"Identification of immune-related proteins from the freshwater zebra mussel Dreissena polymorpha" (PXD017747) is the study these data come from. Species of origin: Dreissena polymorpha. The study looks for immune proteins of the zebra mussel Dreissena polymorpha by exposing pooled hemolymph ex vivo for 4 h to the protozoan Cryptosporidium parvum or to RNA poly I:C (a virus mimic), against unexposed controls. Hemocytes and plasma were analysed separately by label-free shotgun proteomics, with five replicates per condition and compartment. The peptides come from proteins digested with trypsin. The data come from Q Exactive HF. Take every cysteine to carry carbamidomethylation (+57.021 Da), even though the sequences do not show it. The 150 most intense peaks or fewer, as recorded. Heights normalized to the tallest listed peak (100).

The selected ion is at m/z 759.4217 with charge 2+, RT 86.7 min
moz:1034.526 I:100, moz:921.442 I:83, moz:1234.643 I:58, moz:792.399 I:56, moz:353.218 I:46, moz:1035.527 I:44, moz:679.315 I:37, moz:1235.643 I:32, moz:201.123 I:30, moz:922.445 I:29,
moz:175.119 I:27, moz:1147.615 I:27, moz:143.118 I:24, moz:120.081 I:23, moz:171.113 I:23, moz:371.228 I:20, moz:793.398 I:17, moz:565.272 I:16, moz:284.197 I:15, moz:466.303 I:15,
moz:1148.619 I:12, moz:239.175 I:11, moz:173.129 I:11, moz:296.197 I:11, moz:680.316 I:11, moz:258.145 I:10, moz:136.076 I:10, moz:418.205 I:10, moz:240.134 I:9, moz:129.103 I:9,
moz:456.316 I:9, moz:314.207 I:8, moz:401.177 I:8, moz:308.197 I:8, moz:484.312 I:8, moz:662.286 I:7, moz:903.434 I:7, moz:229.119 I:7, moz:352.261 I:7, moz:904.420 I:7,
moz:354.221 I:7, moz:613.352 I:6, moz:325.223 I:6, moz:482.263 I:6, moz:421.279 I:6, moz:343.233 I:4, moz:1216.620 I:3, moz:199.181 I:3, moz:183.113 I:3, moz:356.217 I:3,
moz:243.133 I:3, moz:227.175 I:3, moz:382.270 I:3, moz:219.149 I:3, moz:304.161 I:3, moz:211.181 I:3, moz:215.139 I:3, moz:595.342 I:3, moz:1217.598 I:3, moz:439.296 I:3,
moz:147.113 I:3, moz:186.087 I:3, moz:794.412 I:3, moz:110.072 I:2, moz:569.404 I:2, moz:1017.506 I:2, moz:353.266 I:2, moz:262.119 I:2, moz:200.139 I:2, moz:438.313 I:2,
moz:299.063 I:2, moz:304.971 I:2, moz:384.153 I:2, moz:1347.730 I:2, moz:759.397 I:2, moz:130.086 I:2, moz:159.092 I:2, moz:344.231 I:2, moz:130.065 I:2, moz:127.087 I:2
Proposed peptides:
- GLISLLELNFNER [99%]
Formula: C68H112N18O21 | Intensity explained: 85% | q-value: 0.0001 | Protein: Uncharacterized protein (DPMN_083593, A0A9D4BHU8) | Species: Dreissena polymorpha | Neutral mass: 1516.829 Da
Annotation: 120.081 immonium F, 143.118 a2, 171.113 b2, 173.129 internal-IS-CO, 175.119 y1, 183.113 internal-IS-H2O, 199.181 internal-LI-CO, 201.123 internal-IS, 215.139 internal-LE-CO, 227.175 internal-LI, 243.133 internal-LE, 262.119 internal-NF, 284.197 b3, 296.197 internal-LIS-H2O, 304.161 y2, 314.207 internal-LIS, 343.233 a4, 353.218 b4-H2O, 354.221 b4-H2O isotope, 356.217 internal-LLE, 371.228 b4, 401.177 y3-NH3, 418.205 y3, 456.316 a5, 466.303 b5-H2O, 484.312 b5, 565.272 y4, 662.286 y5-NH3, 679.315 y5, 680.316 y5 isotope, 792.399 y6, 793.398 y6 isotope, 903.434 y7-H2O, 904.420 y7-NH3, 921.442 y7, 922.445 y7 isotope, 1017.506 y8-NH3, 1034.526 y8, 1035.527 y8 isotope, 1147.615 y9, 1148.619 y9 isotope, 1216.620 y10-H2O, 1234.643 y10, 1235.643 y10 isotope, 1347.730 y11